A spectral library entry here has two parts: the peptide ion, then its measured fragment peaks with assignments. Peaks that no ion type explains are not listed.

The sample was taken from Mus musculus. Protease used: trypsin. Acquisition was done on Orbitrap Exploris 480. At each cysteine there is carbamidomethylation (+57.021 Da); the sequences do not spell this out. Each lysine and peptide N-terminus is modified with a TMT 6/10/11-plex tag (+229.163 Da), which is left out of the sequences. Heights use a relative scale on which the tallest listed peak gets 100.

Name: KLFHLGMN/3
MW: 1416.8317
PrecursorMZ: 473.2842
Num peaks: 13
110.071 33 imm(H)
120.081 3 imm(F)
133.061 18 y1
230.170 21 whole tag
294.217 3 b1^2
350.760 17 b2^2
577.875 7 b6^2
587.421 4 b1
700.507 5 b2
819.584 49 a3
847.580 100 b3
956.644 82 a4
984.636 78 b4
Confidence in the match: probable, 95%